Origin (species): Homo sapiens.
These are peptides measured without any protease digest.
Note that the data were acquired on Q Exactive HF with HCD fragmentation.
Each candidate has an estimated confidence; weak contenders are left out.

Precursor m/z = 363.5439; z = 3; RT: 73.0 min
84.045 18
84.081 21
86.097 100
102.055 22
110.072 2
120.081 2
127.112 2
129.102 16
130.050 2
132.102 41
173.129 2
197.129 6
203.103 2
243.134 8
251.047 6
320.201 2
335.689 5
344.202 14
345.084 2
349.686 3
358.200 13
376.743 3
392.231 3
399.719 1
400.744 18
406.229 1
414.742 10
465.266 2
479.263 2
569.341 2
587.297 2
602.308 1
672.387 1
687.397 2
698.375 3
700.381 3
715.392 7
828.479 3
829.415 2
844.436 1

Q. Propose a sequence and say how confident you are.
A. KMDRALLEL
Probability: 98%
Alternatives: n/a

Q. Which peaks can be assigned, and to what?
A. L/I immonium 86.097 | y(1) 132.102 | E immonium 102.055 | K-NH3 immonium 84.081 | E-H2O immonium 84.045 | b(6)^2+ 358.200 | b(7)^2+ 414.742 | y(2)-H2O 243.134 | b(6) 715.392 | b(6)-NH3^2+ 349.686 | b(7) 828.479 | a(6) 687.397 | b(8)^2+ 479.263 | b(5) 602.308 | b(7)-NH3^2+ 406.229

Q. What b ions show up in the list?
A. b5, b6, b7 and b8.